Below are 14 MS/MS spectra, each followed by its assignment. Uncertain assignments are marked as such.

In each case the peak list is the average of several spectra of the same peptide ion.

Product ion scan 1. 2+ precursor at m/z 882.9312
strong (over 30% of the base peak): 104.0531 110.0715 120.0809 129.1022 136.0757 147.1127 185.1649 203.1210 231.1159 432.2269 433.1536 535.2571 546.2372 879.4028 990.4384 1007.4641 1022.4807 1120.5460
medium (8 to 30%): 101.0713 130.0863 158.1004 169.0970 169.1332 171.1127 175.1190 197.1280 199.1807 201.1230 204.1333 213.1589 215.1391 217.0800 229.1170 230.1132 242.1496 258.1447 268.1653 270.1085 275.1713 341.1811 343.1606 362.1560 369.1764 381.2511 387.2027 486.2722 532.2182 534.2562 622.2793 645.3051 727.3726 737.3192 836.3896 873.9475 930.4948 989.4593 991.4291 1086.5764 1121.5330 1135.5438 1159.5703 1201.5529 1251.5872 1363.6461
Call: TGGSVDLLWVN[+0.9840]GENFR
Match confidence: high, 90%
Fragment annotation:
m/z 120.0809: imm(F)
m/z 175.1190: y1
m/z 622.2793: y5
m/z 737.3192: y6
m/z 836.3896: y7
m/z 873.9475: prec-18^2
m/z 1022.4807: y8
m/z 1135.5438: y9
m/z 1363.6461: y11

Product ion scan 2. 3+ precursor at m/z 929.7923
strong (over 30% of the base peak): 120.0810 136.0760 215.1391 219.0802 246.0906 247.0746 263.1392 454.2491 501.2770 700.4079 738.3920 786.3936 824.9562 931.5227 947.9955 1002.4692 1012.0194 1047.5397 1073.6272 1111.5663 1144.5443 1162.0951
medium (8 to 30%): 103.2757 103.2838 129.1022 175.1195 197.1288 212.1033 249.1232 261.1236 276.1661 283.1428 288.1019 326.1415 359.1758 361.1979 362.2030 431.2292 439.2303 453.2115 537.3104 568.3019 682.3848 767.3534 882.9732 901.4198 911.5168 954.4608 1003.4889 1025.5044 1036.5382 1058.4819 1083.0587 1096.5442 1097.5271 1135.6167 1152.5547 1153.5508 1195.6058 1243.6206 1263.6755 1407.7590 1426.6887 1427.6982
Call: TLAGYPVLVSEENGVVTGYASFGDWR
Match confidence: low, 60%
Fragment annotation:
m/z 120.0810: imm(F)
m/z 136.0760: imm(Y)
m/z 175.1195: y1
m/z 197.1288: b2-18
m/z 215.1391: b2
m/z 361.1979: y2
m/z 767.3534: y6
m/z 1058.4819: y9

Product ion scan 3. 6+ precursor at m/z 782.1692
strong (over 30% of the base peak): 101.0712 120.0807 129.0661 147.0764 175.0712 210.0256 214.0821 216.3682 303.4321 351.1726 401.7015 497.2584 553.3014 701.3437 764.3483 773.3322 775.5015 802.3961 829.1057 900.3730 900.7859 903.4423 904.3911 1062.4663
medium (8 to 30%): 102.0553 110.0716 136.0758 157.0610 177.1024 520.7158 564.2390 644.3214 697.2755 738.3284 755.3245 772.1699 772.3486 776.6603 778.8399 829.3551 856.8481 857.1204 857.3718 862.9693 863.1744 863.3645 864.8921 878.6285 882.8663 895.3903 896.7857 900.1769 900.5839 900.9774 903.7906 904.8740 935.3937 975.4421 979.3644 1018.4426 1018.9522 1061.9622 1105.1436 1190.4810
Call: SSGFGQHESRSSQSN[+0.9840]YGQHGSGSSQSSGYGQHGSSSGQTTGFGQHR
Match confidence: high, 90%
Fragment annotation:
m/z 101.0712: imm(Q)
m/z 102.0553: imm(E)
m/z 110.0716: imm(H)
m/z 120.0807: imm(F)
m/z 136.0758: imm(Y)
m/z 147.0764: a2
m/z 157.0610: b2-18
m/z 175.0712: b2
m/z 214.0821: b3-18
m/z 351.1726: y6^2
m/z 401.7015: y7^2
m/z 497.2584: y4
m/z 564.2390: b6
m/z 644.3214: y5
m/z 701.3437: y6
m/z 755.3245: b22^3
m/z 772.3486: y15^2
m/z 802.3961: y7
m/z 864.8921: y17^2
m/z 903.4423: y8
m/z 1018.4426: y20^2
m/z 1018.9522: y20^2 isotope
m/z 1061.9622: y21^2
m/z 1062.4663: y21^2 isotope
m/z 1105.1436: y33^3

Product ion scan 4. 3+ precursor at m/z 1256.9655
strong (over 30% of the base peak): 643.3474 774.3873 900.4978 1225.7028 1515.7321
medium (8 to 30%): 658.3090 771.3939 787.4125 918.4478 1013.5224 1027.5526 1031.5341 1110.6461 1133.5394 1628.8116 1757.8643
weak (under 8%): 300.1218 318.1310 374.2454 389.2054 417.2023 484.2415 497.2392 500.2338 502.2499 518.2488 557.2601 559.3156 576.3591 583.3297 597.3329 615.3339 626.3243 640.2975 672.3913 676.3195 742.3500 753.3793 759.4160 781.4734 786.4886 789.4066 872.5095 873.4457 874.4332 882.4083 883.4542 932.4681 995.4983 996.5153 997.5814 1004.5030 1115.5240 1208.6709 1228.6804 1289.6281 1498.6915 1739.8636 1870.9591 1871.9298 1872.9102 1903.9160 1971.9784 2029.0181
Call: TTDVTGTIELPEGVEMVMPGDN[+0.9840]IKM[+15.9949]VVTLIHPIAM
Match confidence: very low, 35%
Alternative assignments: TTDVTGTIELPEGVEMVM[+15.9949]PGDN[+0.9840]IKMVVTLIHPIAM - very low, 15%; TTDVTGTIELPEGVEM[+15.9949]VMPGDN[+0.9840]IKMVVTLIHPIAM - very low, 5%
The fragments leave the site open.
Fragment annotation, taking the likeliest candidate:
m/z 300.1218: b3-18
m/z 318.1310: b3
m/z 389.2054: a4
m/z 417.2023: b4
m/z 500.2338: b5-18
m/z 518.2488: b5
m/z 557.2601: b6-18
m/z 658.3090: b7-18
m/z 676.3195: b7
m/z 771.3939: b8-18
m/z 789.4066: b8
m/z 918.4478: b9
m/z 1013.5224: b10-18
m/z 1031.5341: b10
m/z 1903.9160: b18

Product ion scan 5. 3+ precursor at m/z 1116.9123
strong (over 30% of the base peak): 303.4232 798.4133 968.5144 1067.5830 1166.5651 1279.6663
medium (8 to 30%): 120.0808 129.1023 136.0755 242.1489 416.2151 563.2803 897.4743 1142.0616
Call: SSLQFIDPKGHTLTQSQNDALVAVFQAAFSK
Match confidence: low, 60%
Fragment annotation:
m/z 120.0808: imm(F)
m/z 129.1023: y1-18
m/z 242.1489: LQ internal
m/z 416.2151: b4
m/z 563.2803: b5
m/z 798.4133: y7
m/z 897.4743: y8
m/z 968.5144: y9
m/z 1067.5830: y10
m/z 1279.6663: y24^2

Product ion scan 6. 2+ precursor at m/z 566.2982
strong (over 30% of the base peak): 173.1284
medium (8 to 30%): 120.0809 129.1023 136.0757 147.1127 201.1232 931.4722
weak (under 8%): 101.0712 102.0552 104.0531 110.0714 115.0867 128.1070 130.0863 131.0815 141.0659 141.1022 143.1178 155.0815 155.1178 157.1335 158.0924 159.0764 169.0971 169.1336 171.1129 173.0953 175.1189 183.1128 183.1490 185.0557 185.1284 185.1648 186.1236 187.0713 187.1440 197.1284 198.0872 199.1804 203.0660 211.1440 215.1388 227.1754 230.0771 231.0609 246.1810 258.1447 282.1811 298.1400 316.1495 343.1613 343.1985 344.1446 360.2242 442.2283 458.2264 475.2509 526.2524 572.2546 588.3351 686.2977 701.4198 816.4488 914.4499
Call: TVN[+0.9840]DILDNVK
Match confidence: very high, 99%
Fragment annotation:
m/z 129.1023: y1-18
m/z 130.0863: y1-17
m/z 147.1127: y1
m/z 173.1284: a2
m/z 183.1128: b2-18
m/z 199.1804: IL-28 internal
m/z 201.1232: b2
m/z 203.0660: N[+0.9840]D-28 internal
m/z 227.1754: IL internal
m/z 230.0771: DN internal
m/z 231.0609: N[+0.9840]D internal
m/z 246.1810: y2
m/z 298.1400: b3-18
m/z 316.1495: b3
m/z 343.1613: LDN internal
m/z 343.1985: y3-17
m/z 344.1446: N[+0.9840]DI internal
m/z 360.2242: y3
m/z 442.2283: LDNV internal
m/z 458.2264: y4-17
m/z 475.2509: y4
m/z 526.2524: b5-18
m/z 588.3351: y5
m/z 701.4198: y6
m/z 816.4488: y7
m/z 914.4499: y8-17
m/z 931.4722: y8

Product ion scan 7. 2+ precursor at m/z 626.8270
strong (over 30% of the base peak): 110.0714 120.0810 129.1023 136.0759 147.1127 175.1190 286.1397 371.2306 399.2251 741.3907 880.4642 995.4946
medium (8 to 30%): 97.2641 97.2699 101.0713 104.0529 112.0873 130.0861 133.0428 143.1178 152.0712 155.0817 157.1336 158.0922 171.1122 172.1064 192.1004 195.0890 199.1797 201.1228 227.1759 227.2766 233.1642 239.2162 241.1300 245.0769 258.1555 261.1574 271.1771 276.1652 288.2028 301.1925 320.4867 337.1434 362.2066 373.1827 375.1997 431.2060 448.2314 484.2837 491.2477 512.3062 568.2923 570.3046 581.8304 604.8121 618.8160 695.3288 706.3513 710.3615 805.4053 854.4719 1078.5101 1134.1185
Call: TRDGLYVC[+57.0215]LR
Match confidence: very high, 99%
Fragment annotation:
m/z 112.0873: imm(R-17)
m/z 133.0428: imm(C(cam))
m/z 136.0759: imm(Y)
m/z 158.0922: y1-17
m/z 175.1190: y1
m/z 241.1300: b2-17
m/z 258.1555: b2
m/z 271.1771: y2-17
m/z 286.1397: DGL internal
m/z 288.2028: y2
m/z 373.1827: b3
m/z 431.2060: y3-17
m/z 448.2314: y3
m/z 706.3513: b6
m/z 710.3615: y5
m/z 805.4053: b7
m/z 880.4642: y7
m/z 995.4946: y8

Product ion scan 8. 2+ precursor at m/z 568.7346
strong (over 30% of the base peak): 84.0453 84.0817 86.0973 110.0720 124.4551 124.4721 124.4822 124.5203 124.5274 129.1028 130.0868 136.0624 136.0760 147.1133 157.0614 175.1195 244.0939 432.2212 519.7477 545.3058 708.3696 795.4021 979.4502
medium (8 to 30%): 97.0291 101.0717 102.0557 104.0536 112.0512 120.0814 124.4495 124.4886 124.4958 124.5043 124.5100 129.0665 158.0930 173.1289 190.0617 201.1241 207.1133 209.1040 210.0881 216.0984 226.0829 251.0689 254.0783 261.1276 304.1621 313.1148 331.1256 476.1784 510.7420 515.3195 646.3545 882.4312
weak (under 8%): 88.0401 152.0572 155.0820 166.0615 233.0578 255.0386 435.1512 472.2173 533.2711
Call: SS[+79.9663]SSYLQER
Match confidence: low, 60%
Alternative assignments: S[+79.9663]SSSYLQER - very low, 35%
The fragments leave the site open.
Fragment annotation, taking the likeliest candidate:
m/z 84.0453: imm(E-18)
m/z 86.0973: imm(L/I)
m/z 101.0717: imm(Q)
m/z 102.0557: imm(E)
m/z 136.0760: imm(Y)
m/z 157.0614: b2-98
m/z 158.0930: y1-17
m/z 175.1195: y1
m/z 244.0939: b3-98
m/z 255.0386: b2
m/z 304.1621: y2
m/z 331.1256: b4-98
m/z 432.2212: y3
m/z 519.7477: prec-98^2
m/z 545.3058: y4
m/z 708.3696: y5
m/z 795.4021: y6
m/z 882.4312: y7

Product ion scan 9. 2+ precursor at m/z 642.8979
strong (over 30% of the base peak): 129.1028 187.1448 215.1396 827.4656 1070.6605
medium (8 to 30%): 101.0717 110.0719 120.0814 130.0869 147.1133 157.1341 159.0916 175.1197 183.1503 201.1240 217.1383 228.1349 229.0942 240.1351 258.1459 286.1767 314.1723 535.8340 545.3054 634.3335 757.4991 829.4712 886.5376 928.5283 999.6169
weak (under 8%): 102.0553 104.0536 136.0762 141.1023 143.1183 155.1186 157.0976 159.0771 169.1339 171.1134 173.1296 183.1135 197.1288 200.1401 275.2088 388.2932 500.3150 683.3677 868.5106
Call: TIALELQQLKK
Match confidence: very high, 99%
Fragment annotation:
m/z 101.0717: imm(Q)
m/z 102.0553: imm(E)
m/z 129.1028: y1-18
m/z 130.0869: y1-17
m/z 147.1133: y1
m/z 187.1448: a2
m/z 197.1288: b2-18
m/z 215.1396: b2
m/z 275.2088: y2
m/z 286.1767: b3
m/z 314.1723: ALE internal
m/z 388.2932: y3
m/z 500.3150: y8^2
m/z 535.8340: y9^2
m/z 757.4991: y6
m/z 886.5376: y7
m/z 999.6169: y8
m/z 1070.6605: y9

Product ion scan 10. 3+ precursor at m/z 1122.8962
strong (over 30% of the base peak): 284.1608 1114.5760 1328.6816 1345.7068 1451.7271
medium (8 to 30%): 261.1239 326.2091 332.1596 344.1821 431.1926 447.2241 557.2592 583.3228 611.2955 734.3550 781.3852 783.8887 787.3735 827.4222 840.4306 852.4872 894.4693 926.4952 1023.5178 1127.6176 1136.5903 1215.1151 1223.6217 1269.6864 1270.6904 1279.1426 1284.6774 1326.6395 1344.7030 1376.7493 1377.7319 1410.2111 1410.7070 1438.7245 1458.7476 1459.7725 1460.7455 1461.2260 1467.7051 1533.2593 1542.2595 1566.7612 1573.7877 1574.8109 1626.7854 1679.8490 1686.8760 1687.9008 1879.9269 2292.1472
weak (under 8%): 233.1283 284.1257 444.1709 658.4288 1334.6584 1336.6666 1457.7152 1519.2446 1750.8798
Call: TNVESLHLELSEDVLAEIEAVHQVYTYPAP
Match confidence: very high, 99%
Fragment annotation:
m/z 233.1283: YP-28 internal
m/z 261.1239: YP internal
m/z 284.1608: y3
m/z 332.1596: YPA internal
m/z 447.2241: y4
m/z 734.3550: b13^2
m/z 781.3852: b7
m/z 783.8887: b14^2
m/z 840.4306: b15^2
m/z 894.4693: b8
m/z 1023.5178: b9
m/z 1136.5903: b10
m/z 1215.1151: b22^2
m/z 1223.6217: b11
m/z 1279.1426: b23^2
m/z 1328.6816: b24^2
m/z 1334.6584: b12-18
m/z 1410.2111: b25^2
m/z 1410.7070: b25^2 isotope
m/z 1451.7271: b26-18^2
m/z 1460.7455: b26^2
m/z 1461.2260: b26^2 isotope
m/z 1467.7051: b13
m/z 1533.2593: b27-18^2
m/z 1542.2595: b27^2
m/z 1566.7612: b14
m/z 1679.8490: b15
m/z 1750.8798: b16
m/z 1879.9269: b17
m/z 2292.1472: b21

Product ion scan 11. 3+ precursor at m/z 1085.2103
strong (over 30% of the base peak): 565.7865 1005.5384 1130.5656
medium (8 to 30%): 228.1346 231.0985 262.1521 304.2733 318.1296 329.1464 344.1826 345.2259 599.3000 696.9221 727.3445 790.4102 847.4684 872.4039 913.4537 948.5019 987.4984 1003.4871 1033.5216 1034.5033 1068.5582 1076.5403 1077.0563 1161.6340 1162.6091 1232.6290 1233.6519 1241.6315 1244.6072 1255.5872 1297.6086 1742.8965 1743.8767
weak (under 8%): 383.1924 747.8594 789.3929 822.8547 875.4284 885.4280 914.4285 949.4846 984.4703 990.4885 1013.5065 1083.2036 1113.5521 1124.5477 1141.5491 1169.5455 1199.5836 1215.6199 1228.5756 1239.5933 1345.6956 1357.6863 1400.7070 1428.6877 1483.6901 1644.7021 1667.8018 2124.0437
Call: TELLNSSYDVSRELFAALNPPFEQQWAK
Match confidence: high, 90%
Fragment annotation:
m/z 228.1346: LN internal
m/z 231.0985: b2
m/z 344.1826: b3
m/z 565.7865: y9^2
m/z 727.3445: PPFEQQ internal
m/z 747.8594: b13^2
m/z 789.3929: y6
m/z 913.4537: b16^2
m/z 1033.5216: y8
m/z 1113.5521: y9-17
m/z 1130.5656: y9
m/z 1244.6072: y10
m/z 1357.6863: y11
m/z 1742.8965: y15-17
m/z 1743.8767: y15-17 isotope
m/z 2124.0437: b19

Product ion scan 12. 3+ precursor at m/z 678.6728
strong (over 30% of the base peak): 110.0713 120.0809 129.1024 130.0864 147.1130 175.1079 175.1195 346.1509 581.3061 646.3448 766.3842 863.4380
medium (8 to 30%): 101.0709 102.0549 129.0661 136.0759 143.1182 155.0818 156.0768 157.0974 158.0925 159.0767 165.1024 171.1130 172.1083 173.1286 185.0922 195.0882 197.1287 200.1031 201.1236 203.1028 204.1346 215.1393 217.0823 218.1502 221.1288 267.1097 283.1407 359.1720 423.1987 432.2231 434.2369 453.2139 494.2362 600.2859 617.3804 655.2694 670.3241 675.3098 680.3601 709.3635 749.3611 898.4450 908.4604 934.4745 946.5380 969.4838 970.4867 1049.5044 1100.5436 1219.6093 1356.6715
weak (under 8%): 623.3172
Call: TTFQTVHGLDAPGQFSTAR
Match confidence: very high, 99%
Fragment annotation:
m/z 101.0709: imm(Q)
m/z 110.0713: imm(H)
m/z 120.0809: imm(F)
m/z 143.1182: GL-28 internal
m/z 155.0818: PG internal
m/z 158.0925: y1-17
m/z 165.1024: y3-18^2
m/z 171.1130: GL internal
m/z 173.1286: TV-28 internal
m/z 175.1079: a2
m/z 175.1195: y1
m/z 185.0922: b2-18
m/z 195.0882: HG internal
m/z 201.1236: TV internal
m/z 203.1028: b2
m/z 283.1407: PGQ internal
m/z 423.1987: HGLD internal
m/z 432.2231: y8^2
m/z 434.2369: y4
m/z 581.3061: y5
m/z 670.3241: y13-17^2
m/z 709.3635: y6
m/z 749.3611: y7-17
m/z 766.3842: y7
m/z 863.4380: y8
m/z 934.4745: y9
m/z 1049.5044: y10
m/z 1100.5436: b10
m/z 1219.6093: y12
m/z 1356.6715: y13

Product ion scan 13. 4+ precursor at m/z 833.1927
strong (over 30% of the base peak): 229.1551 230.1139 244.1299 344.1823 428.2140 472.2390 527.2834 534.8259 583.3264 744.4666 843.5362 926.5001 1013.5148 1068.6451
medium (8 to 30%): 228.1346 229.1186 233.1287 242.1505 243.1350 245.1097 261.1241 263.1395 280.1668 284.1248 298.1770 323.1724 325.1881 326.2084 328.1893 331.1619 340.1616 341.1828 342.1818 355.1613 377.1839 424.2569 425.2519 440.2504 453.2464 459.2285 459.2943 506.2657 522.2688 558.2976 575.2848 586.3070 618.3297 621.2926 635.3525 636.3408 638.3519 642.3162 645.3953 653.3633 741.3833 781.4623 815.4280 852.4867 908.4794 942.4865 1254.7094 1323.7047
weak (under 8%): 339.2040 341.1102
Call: TQFTGDTASLLVENGRGNTLWPQVVSVLQAK
Match confidence: high, 90%
Fragment annotation:
m/z 230.1139: b2
m/z 325.1881: PQV internal
m/z 377.1839: b3
m/z 424.2569: PQVV internal
m/z 459.2943: y4
m/z 534.8259: y10^2
m/z 645.3953: y6
m/z 744.4666: y7
m/z 843.5362: y8
m/z 1068.6451: y10

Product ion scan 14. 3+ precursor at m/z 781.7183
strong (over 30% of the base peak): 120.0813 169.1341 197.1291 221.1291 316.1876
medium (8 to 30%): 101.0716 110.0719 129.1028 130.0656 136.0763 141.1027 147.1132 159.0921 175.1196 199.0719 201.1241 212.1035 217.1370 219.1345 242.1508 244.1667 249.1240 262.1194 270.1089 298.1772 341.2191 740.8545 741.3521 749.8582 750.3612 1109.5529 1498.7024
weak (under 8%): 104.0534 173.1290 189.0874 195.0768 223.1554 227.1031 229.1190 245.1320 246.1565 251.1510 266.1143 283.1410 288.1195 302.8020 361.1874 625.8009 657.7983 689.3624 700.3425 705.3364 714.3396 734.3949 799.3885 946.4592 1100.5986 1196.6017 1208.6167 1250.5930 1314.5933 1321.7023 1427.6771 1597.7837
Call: TFSDQWGLHNQLAVFN[+0.9840]PAPVT
Match confidence: high, 90%
Fragment annotation:
m/z 101.0716: imm(Q)
m/z 110.0719: imm(H)
m/z 120.0813: imm(F)
m/z 159.0921: imm(W)
m/z 201.1241: y2-18
m/z 219.1345: y2
m/z 221.1291: a2
m/z 249.1240: b2
m/z 298.1772: y3-18
m/z 316.1876: y3
m/z 657.7983: b11^2
m/z 705.3364: b12-18^2
m/z 714.3396: b12^2
m/z 740.8545: b13-18^2
m/z 741.3521: b13-17^2
m/z 749.8582: b13^2
m/z 750.3612: b13^2 isotope
m/z 799.3885: b14^2
m/z 1314.5933: b11
m/z 1427.6771: b12
m/z 1498.7024: b13
m/z 1597.7837: b14

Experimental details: The sample analysed here came from Escherichia coli. Frag. method: HCD.